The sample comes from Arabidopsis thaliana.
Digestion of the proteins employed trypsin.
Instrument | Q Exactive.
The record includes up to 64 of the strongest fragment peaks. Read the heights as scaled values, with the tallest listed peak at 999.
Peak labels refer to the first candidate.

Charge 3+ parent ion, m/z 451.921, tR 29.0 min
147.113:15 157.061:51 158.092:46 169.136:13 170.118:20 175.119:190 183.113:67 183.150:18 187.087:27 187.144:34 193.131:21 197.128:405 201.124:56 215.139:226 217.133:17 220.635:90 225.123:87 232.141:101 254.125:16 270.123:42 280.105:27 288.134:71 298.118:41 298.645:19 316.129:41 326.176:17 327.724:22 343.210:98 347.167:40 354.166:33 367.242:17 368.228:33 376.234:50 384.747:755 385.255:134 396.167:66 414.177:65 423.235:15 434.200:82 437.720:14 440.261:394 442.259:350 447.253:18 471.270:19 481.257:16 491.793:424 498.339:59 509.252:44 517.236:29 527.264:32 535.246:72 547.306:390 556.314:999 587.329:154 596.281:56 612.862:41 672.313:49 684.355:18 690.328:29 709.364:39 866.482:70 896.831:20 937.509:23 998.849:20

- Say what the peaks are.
  158.092 -> y1-NH3, 175.119 -> y1, 193.131 -> y3²⁺, 215.139 -> a2, 225.123 -> b2-H2O, 327.724 -> y5²⁺, 354.166 -> b3-H2O, 368.228 -> y3-NH3, 376.234 -> y6-NH3²⁺, 384.747 -> y6²⁺, 385.255 -> y3, 442.259 -> y7²⁺, 491.793 -> y8²⁺, 498.339 -> y4, 547.306 -> y9-H2O²⁺, 556.314 -> y9²⁺, 612.862 -> y10²⁺, 866.482 -> y7-NH3

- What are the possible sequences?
  EIEVDNRIPLR
Estimated probability: 99%
Looks chimeric with: EFHIYMTSDGR (3+, m/z 452.54): 232.141 -> y2, 347.167 -> y3, 414.177 -> b3, 434.200 -> y4, 527.264 -> b4, 535.246 -> y5, 690.328 -> b5